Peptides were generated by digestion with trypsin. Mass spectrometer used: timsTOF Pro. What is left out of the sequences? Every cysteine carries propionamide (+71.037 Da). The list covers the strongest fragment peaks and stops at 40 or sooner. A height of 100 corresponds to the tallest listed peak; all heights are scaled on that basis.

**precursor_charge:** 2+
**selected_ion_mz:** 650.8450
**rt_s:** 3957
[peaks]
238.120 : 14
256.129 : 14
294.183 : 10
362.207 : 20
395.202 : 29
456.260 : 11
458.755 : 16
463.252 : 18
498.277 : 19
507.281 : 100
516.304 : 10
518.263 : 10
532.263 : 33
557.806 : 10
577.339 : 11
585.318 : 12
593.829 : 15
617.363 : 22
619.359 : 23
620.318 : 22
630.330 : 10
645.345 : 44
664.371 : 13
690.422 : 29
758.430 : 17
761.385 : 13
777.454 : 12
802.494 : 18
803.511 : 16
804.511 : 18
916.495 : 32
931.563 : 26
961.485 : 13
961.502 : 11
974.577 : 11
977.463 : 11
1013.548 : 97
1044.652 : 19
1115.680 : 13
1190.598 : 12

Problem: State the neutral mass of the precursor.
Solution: Using (m/z − 1.00728) × 2, the mass is 1299.675 Da.

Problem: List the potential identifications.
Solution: WTPGTLLHYGR
Confidence in the match: 99%
Runners-up: none found

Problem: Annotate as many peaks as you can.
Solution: {"y3": 395.202, "y4": 532.263, "y5": 645.345, "y6": 758.430, "y8": 916.495, "y8 2+": 458.755, "y9": 1013.548, "y9 2+": 507.281, "y10 2+": 557.806, "y9-H2O 2+": 498.277, "int(TPG-H2O)": 238.120, "int(TPG)": 256.129, "int(PGTLLH)": 619.359}

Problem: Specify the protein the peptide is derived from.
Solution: Synaptojanin-1 (SYNJ1, O43426), residues 841 to 851.

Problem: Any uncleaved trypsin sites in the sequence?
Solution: Count: 0.

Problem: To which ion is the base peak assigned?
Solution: The peak at m/z 507.281 is the ion y9 2+, which here means the last 9 residues (PGTLLHYGR), charge 2+.

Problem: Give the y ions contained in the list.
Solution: y3, y4, y5, y6, y8, y9 and y10.